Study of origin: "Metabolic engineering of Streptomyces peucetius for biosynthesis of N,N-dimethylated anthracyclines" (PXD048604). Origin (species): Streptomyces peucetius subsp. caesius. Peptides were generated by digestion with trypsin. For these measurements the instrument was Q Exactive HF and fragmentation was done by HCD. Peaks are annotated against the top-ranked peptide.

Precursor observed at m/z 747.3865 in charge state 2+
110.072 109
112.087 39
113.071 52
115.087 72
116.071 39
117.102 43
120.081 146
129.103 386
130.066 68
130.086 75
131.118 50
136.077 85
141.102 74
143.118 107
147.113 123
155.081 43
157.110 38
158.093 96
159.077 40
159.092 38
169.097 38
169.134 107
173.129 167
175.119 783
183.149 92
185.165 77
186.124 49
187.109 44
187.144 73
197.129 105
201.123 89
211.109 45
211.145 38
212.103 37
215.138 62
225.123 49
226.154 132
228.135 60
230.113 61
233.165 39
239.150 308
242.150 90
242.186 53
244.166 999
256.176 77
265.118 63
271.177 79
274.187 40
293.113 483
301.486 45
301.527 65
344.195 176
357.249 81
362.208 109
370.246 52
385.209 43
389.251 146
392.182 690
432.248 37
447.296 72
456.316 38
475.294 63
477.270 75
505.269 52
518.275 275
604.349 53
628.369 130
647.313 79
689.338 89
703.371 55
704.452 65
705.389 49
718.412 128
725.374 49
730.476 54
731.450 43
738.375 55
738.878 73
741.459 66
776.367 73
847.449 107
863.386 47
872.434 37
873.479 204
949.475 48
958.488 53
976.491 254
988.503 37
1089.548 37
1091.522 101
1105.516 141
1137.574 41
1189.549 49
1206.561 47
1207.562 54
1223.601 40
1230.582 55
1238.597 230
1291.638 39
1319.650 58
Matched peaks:
mz,ion
112.09,immonium R-NH3
120.08,immonium F
157.11,y(1)-H2O
158.09,y(1)-NH3
175.12,y(1)
239.15,b(2)-NH3
256.18,b(2)
271.18,y(2)-NH3
389.25,y(3)
518.28,b(4)
647.31,b(5)
689.34,y(11)-NH3++
718.41,y(6)
738.38,precursor-H2O++
738.88,precursor-NH3++
776.37,b(6)
847.45,y(7)
863.39,b(7)
958.49,y(8)-H2O
976.49,b(8)
1091.52,y(9)
1105.52,b(9)
1189.55,b(10)-NH3
1206.56,b(10)
1207.56,b(10) M+1
1238.60,y(10)
1319.65,b(11)
Possible identities:
* VRFDEESLETLR	99%
Calculated monoisotopic mass: 1492.7522 Da | Precursor mass error: +4.2 ppm | Matched intensity: 33% | Cleavages seen: 10 of 11 | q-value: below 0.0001